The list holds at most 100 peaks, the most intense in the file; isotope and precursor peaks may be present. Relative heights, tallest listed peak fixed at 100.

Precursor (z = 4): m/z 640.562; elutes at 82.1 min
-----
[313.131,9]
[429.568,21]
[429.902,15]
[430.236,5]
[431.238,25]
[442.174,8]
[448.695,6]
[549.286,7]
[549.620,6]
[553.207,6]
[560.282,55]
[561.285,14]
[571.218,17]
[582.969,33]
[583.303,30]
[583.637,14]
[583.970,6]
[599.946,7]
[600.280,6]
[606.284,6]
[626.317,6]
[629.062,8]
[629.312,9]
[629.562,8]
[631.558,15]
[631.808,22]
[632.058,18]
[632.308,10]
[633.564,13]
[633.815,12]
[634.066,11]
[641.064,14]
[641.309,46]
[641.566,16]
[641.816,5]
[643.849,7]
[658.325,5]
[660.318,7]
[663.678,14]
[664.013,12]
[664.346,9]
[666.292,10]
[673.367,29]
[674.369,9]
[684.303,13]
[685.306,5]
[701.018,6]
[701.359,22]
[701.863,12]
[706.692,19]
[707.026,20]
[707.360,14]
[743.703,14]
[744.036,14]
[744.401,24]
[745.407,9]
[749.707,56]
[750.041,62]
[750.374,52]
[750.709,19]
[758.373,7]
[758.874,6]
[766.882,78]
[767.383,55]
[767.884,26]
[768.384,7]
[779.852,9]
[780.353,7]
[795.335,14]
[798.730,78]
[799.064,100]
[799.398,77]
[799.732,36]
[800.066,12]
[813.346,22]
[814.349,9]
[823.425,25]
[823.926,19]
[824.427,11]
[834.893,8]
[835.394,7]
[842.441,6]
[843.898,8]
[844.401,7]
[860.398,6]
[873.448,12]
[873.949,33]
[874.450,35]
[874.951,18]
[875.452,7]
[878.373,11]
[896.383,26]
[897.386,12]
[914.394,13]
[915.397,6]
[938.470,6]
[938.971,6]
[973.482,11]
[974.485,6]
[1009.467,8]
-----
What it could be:
1) [Formyl]-HFEELETIMDREKEALEQQR (tentative, 60%)
Fragment assignments:
  431.238 y3 +QQR
  560.282 y4 +E
  673.367 y5 +L
  744.401 y6 +A
  873.448 y7 +E
  643.849 y10^2 +REK
  429.568 y10^3
  701.359 y11^2 +D
  766.882 y12^2 +M
  823.425 y13^2 +I
  549.286 y13^3
  873.949 y14^2 +T
  582.969 y14^3
  938.470 y15^2 +E
  663.678 y16^3 +L
  706.692 y17^3 +E
  749.707 y18^3 +E
  798.730 y19^3 +F
  313.131 b2 +[Formyl]-HF
  442.174 b3 +E
  571.218 b4 +E
  684.303 b5 +L
  813.346 b6 +E
  914.394 b7 +T
  779.852 b12^2
  843.898 b13^2 +K
  758.373 y12-NH3^2
  553.207 b4-H2O
  666.292 b5-H2O
  795.335 b6-H2O
  896.383 b7-H2O
  448.695 b7-H2O^2
  1009.467 b8-H2O
  834.893 b13-H2O^2
  429.902 y10^3 iso1
  430.236 y10^3 iso2
  549.620 y13^3 iso1
  561.285 y4 iso1
  583.303 y14^3 iso1
  583.637 y14^3 iso2
  583.970 y14^3 iso3
  664.013 y16^3 iso1
  664.346 y16^3 iso2
  674.369 y5 iso1
  685.306 b5 iso1
  701.863 y11^2 iso1
  707.026 y17^3 iso1
  707.360 y17^3 iso2
  745.407 y6 iso1
  750.041 y18^3 iso1
  750.374 y18^3 iso2
  750.709 y18^3 iso3
  758.874 y12-NH3^2 iso1
  767.383 y12^2 iso1
  767.884 y12^2 iso2
  768.384 y12^2 iso3
  780.353 b12^2 iso1
  799.064 y19^3 iso1
  799.398 y19^3 iso2
  799.732 y19^3 iso3
  814.349 b6 iso1
  823.926 y13^2 iso1
  824.427 y13^2 iso2
  835.394 b13-H2O^2 iso1
  844.401 b13^2 iso1
  874.450 y14^2 iso1
  874.951 y14^2 iso2
  875.452 y14^2 iso3
  897.386 b7-H2O iso1
  915.397 b7 iso1
  938.971 y15^2 iso1

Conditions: The sample originates from Mus musculus. Nuclear extract anti-ARID1A IP on Protein G Dynabeads, on-bead DSSO cross-linking, Tris quench, LysC/trypsin digestion, high-pH reversed-phase fractionation (8 fractions), nanoLC C18 Orbitrap Lumos, CID-MS2/MS3 targeted on DSSO mass difference. The sample: strain: mouse embryonic stem cells; material: nuclear extract; treatment: DSSO cross-linking; extract: anti-ARID1A immunoprecipitation, high-pH reversed-phase fractionated. The enzyme used for digestion was trypsin. MS/MS on Orbitrap Fusion Lumos, fragmentation by CID.